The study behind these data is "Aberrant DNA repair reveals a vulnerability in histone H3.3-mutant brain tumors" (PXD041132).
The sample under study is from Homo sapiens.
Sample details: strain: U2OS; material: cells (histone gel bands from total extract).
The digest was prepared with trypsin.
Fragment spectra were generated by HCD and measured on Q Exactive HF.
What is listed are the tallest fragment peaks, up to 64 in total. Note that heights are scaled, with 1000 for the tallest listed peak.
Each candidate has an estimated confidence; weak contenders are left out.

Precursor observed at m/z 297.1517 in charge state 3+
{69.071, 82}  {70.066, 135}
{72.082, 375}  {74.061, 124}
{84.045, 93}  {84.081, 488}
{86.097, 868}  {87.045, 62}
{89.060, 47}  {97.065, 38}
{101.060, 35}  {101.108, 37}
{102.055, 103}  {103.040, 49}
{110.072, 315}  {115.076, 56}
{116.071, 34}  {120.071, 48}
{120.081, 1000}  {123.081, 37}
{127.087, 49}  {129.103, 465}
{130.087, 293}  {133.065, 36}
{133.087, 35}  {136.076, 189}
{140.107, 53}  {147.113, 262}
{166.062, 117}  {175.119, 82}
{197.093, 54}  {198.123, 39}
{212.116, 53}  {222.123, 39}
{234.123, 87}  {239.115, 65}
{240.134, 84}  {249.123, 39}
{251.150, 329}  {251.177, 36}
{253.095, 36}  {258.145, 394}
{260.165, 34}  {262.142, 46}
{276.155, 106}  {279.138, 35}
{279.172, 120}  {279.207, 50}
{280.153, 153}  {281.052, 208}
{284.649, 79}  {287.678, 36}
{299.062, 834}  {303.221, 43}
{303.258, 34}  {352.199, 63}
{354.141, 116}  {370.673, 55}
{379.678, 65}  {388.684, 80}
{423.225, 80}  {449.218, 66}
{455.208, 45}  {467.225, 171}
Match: IHTDFEK (0.99)
Modified residues: none | Calculated monoisotopic mass: 888.4341 Da | Error: -1.0 ppm | Matched intensity: 60% | Bonds covered: 6 of 6 | Neutral mass: 888.433 Da | Stretches of unproven order: none
Fragment ions: imm. F (120.08); imm. L/I (86.10); imm. K-NH3 (84.08); y1-H2O (129.10); y2-H2O (258.15); b2 (251.15); imm. H (110.07); y1-NH3 (130.09); y1 (147.11); b4 (467.23); y1^2 (74.06); internal-HTD (354.14); y2 (276.16); imm. E (102.06); imm. E-H2O (84.05); y3 (423.23); y6^2 (388.68); b4-H2O (449.22); y6-H2O^2 (379.68); internal-HT (239.12); b3 (352.20); y3^2 (212.12); imm. K (101.11)